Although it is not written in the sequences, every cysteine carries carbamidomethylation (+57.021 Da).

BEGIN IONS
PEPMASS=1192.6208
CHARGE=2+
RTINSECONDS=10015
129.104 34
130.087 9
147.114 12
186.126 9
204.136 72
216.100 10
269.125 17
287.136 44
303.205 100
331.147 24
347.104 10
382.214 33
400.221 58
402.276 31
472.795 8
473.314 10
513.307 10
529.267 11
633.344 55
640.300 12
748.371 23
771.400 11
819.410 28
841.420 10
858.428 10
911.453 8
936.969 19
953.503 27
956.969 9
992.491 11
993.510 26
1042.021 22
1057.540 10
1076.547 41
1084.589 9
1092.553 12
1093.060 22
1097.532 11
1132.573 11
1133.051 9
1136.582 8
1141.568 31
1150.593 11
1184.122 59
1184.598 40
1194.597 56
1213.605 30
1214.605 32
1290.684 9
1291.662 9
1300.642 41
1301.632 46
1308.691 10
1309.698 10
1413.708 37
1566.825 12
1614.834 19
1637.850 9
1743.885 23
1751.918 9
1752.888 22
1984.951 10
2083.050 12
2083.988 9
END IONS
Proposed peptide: ISAGAIEESILSHGTVADCAVVGK (prob. 99%)
Modifications: only the fixed ones
Monoisotopic mass: 2383.2053 Da
Precursor mass error: +9.1 ppm
Bonds covered: 16 of 23
Protein match: Acyl-CoA synthetase short-chain family member 3, mitochondrial (ACSS3, Q9H6R3)
Organism: Homo sapiens
Neutral mass: 2383.227 Da
Residues whose order the peaks leave open: I1-S2, A3-A5, G14-V16
Marked peaks: y1-H2O 129.10, y1-NH3 130.09, y1 147.11, y2-H2O 186.13, y2 204.14, int SAG 216.10, int SAGA 287.14, y3 303.21, int CAV 331.15, int ADC 347.10, b5-H2O 382.21, b5 400.22, y4 402.28, y5 473.31, b6 513.31, y6 633.34, y7 748.37, b8 771.40, y8 819.41, b9 858.43, b10-H2O 953.50, y11 1076.55, b11 1084.59, y22++ 1092.55, y22++ isotope 1093.06, y12 1213.61, y12 isotope 1214.61, b13-H2O 1290.68, y13 1300.64, b13 1308.69, b13 isotope 1309.70

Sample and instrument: Organism: Homo sapiens. Sample details: method: Q Exactive, LC-MS/MS. Cleavage enzyme: trypsin. How were the ions fragmented? By HCD.